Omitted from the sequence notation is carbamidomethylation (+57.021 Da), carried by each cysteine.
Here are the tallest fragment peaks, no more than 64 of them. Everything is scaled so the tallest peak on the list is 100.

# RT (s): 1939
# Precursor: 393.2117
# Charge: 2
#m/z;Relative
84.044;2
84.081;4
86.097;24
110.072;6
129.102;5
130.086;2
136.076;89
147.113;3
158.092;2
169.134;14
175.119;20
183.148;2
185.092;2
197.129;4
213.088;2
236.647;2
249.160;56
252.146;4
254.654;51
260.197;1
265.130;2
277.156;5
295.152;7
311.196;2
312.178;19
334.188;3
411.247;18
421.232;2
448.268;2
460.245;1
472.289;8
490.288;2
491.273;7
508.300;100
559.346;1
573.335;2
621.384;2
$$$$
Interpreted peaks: imm. L/I 86.097; y1+ 175.119; y4+ 472.289; y4++ 236.647; y1-NH3+ 158.092; a2+ 185.092; b2+ 213.088; y5+ 573.335
Candidates, best first:
1. DPTPISR | high, 85%
Error: +1.2 ppm
Explained intensity: 13%
Neutral mass: 784.409 Da
Stretches of unproven order: D1-P2, P4-S6

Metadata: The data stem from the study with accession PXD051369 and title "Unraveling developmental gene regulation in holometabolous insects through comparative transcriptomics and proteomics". The sample material stems from Bombyx mori. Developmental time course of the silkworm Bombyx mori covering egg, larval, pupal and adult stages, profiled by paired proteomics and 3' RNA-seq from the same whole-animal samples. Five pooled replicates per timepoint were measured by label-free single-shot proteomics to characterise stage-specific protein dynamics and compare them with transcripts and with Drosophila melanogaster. Conditions of this sample: material: whole animal; time: pupa, day 3 post-pupation; stage: pupa. The proteins underwent trypsin digestion. Recorded with HCD fragmentation (instrument: Orbitrap Exploris 480).